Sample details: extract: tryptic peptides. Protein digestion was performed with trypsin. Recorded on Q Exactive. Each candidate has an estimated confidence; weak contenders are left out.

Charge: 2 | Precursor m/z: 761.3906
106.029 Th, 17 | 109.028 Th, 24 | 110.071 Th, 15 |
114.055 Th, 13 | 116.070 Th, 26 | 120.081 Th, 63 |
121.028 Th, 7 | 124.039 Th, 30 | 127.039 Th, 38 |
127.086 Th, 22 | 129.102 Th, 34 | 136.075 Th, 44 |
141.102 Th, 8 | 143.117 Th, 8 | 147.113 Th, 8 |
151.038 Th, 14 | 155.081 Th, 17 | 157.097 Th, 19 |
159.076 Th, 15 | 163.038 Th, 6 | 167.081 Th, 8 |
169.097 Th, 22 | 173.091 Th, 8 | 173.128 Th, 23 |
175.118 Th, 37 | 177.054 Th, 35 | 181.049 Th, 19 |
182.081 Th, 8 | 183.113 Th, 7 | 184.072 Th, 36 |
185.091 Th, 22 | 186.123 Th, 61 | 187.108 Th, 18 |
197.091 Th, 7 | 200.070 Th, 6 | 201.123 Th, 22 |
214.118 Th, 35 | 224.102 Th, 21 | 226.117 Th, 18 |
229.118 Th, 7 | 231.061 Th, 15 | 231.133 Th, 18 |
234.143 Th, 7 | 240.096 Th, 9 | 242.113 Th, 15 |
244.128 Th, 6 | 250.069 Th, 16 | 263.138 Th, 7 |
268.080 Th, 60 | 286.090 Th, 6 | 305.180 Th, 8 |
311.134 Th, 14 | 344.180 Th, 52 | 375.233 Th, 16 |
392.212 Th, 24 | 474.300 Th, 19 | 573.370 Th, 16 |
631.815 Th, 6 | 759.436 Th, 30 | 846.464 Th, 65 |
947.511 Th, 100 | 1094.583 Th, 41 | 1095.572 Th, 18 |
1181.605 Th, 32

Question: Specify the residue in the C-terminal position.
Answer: Arginine, symbol R.

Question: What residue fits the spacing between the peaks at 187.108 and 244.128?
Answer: The difference is 57.020, which corresponds to glycine (G), residue mass 57.021.

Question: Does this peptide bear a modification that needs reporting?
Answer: No modification to report.

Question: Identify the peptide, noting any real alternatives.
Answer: VSGPSFTSGEVVSLR
How sure: confident, 99%

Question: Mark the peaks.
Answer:
* 175.118 = y1
* 375.233 = y3
* 474.300 = y4
* 573.370 = y5
* 759.436 = y7
* 846.464 = y8
* 947.511 = y9
* 1094.583 = y10
* 1181.605 = y11
* 187.108 = b2
* 244.128 = b3
* 169.097 = b2-18
* 226.117 = b3-18
* 224.102 = internal SGP-18
* 242.113 = internal SGP
* 120.081 = imm F